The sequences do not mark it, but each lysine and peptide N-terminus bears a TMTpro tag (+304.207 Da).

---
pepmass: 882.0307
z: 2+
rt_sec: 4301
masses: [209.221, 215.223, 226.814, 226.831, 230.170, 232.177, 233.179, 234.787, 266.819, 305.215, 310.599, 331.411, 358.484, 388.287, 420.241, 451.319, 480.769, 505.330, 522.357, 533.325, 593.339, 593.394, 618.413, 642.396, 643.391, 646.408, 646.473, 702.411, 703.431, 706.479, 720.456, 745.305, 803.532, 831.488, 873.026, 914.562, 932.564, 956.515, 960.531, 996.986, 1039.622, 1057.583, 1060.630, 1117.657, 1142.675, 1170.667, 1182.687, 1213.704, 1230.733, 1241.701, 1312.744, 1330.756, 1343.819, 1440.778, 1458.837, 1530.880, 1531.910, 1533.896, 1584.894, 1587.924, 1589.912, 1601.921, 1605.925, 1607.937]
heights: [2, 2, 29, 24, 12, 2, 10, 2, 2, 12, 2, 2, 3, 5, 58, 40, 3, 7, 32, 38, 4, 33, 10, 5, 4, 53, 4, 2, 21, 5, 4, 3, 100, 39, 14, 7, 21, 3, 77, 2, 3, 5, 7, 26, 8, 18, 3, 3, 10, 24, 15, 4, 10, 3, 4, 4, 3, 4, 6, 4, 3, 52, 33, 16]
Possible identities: {"DLLGQEPLAAK": 0.99}
Modifications: only the fixed ones; Mass error: -1.0 ppm; Explained intensity: 72%; Protein match: Phytoene dehydrogenase (Bd1724, Q6MMB2); Residues: 285-295; Taxon: Bdellovibrio bacteriovorus; Neutral mass: 1762.047 Da
Peak assignments: y5 (803.53); b6 (960.53); b1 (420.24); b3 (646.41); y1 (451.32); b5 (831.49); b2 (533.33); y3 (593.39); y2 (522.36); y8 (1117.66); b9 (1241.70); y6 (932.56); b4 (703.43); b8 (1170.67); b10 (1312.74); prec-18^2+ (873.03); whole tag (305.22); a3 (618.41); y10 (1343.82); y9 (1230.73); a8 (1142.68); a2 (505.33); y6-18 (914.56); y7 (1060.63); y4 (706.48); b7 (1057.58); y9-17 (1213.70)

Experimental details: Source organism: Bdellovibrio bacteriovorus HD100. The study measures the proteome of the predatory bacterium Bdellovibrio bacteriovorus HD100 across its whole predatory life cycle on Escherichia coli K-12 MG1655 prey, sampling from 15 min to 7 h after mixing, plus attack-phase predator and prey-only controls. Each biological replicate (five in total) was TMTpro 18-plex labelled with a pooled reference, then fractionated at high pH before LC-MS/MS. Recorded for this sample: strain: HD100 and K-12 MG1655; material: cell pellet; genotype: wild type; medium: Ca/HEPES buffer. Proteins were cut into peptides with trypsin. Measured on Orbitrap Fusion Lumos.